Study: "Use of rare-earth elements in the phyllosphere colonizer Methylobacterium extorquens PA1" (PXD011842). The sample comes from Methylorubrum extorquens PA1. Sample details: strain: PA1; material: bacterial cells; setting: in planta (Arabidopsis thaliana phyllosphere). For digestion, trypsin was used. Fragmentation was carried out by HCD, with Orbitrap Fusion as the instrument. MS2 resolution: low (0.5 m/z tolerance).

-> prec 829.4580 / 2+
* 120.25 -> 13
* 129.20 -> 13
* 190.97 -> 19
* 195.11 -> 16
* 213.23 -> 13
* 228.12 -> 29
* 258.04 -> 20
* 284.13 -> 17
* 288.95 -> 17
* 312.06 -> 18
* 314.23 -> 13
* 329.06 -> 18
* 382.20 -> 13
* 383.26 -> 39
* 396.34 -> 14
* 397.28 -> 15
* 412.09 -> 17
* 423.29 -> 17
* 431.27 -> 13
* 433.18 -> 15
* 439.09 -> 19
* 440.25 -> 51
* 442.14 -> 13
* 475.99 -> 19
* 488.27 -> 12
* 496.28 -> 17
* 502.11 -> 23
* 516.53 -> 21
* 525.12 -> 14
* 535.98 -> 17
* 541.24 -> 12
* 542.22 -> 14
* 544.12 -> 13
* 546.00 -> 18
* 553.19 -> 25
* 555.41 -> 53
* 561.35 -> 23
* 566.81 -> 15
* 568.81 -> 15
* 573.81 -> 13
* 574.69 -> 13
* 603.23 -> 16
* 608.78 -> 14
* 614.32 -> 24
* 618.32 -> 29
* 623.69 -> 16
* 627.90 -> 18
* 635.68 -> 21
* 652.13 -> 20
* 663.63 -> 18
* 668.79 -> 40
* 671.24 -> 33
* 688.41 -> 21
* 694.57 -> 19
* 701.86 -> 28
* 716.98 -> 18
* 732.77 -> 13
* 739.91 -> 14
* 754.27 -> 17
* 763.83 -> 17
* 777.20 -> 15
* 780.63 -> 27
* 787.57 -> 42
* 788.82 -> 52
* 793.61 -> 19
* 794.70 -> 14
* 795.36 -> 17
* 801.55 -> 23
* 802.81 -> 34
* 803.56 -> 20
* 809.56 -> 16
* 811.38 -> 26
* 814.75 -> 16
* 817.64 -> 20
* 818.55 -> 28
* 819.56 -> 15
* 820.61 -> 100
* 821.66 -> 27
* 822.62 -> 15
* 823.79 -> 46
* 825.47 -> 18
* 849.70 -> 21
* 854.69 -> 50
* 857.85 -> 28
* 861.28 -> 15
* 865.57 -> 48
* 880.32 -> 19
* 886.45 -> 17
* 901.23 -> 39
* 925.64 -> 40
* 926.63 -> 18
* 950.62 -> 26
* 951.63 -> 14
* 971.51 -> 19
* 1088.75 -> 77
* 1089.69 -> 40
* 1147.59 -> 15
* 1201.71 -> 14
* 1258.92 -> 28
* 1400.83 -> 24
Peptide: QEAAGIYAWLPLGLR [0.98]
PTMs: none; Molecular formula: C78H120N20O20; Calculated mass: 1656.8988 Da; Precursor error: +1.6 ppm; Share of listed intensity explained: 26%; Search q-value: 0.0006; Protein: Proline--tRNA ligase (proS, A9W1L5); Location: 34-48; Taxon: Methylorubrum extorquens; Order not shown by the fragments: Q1-E2, P11-R15
Assignments:
| m/z | ion |
|---|---|
| 555.41 | y5+ |
| 668.79 | y6+ |
| 854.69 | y7+ |
| 925.64 | y8+ |
| 1088.75 | y9+ |
| 1201.71 | y10+ |
| 1258.92 | y11+ |
| 1400.83 | y13+ |
| 258.04 | b2+ |
| 382.20 | b4-H2O+ |
| 383.26 | b4-NH3+ |
| 440.25 | b5-NH3+ or y4-H2O+ |
| 820.61 | precursor-H2O++ |
| 926.63 | y8+ 13C |
| 1089.69 | y9+ 13C |